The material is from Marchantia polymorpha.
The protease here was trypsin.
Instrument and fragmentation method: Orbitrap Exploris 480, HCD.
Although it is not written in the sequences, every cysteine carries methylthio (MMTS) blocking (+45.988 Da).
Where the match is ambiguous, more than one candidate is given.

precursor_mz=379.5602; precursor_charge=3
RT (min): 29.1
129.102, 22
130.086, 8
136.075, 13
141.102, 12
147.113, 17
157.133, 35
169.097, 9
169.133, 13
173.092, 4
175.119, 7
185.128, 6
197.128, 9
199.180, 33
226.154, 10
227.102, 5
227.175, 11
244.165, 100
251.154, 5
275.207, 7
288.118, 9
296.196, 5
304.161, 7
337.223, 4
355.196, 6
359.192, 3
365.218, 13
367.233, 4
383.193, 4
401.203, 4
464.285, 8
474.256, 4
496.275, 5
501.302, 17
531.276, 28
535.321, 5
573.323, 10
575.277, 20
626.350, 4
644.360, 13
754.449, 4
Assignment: PAPVVATPEKK
Posterior probability: 99%
Molecular formula: C52H89N13O15 | Precursor error: -1.2 ppm | Matched intensity: 29% | Backbone bonds with an ion: 7 of 10 | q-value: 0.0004 | Neutral mass: 1135.659 Da | Cleavage: one end was not made by the enzyme | Residues whose order the peaks leave open: P1-A2, P3-V4, P8-E9
Annotated peaks:
y1-H2O	129.102
y1-NH3	130.086
a2	141.102
y1	147.113
b2	169.097
y4²⁺	251.154
y2	275.207
internal-PVV	296.196
a4	337.223
internal-PEK	355.196
b4	365.218
internal-APVV	367.233
b5	464.285
y4	501.302
b6	535.321
y7-H2O	754.449